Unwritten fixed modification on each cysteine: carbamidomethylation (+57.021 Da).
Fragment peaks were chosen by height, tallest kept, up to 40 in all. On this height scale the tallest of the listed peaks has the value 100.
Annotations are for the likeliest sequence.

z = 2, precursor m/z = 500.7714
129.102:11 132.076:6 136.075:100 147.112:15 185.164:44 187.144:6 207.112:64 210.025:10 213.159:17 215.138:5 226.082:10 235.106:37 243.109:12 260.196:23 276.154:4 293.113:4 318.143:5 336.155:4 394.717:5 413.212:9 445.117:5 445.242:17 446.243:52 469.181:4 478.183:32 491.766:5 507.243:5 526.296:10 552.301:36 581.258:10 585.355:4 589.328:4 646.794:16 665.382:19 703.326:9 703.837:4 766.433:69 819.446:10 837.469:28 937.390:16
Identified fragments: 147.11 -> y1 +K | 260.20 -> y2 +L | 552.30 -> y4 +YE | 665.38 -> y5 +I | 766.43 -> y6 +T | 837.47 -> y7 +A | 235.11 -> b2 +YA | 336.16 -> b3 +T | 129.10 -> y1-H2O | 318.14 -> b3-H2O | 207.11 -> a2 | 491.77 -> parent-H2O++ | 187.14 -> TI-CO internal | 215.14 -> TI internal | 293.11 -> YE internal | 507.24 -> TIYE internal | 136.08 -> immonium Y
Peptide call: YATIYELK
Conf.: confident
Modified residues: none
Error: +0.5 ppm
Bonds covered: 6 of 7
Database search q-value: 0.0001
Residues the ladder does not order: Y5-E6

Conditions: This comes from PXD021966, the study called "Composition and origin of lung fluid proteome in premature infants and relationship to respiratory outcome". Sample species: Homo sapiens. Sample details: material: tracheal aspirate; clinical group: intubated premature infant with lung injury. Protein cleavage by trypsin. Instrument and fragmentation method: Q Exactive, HCD.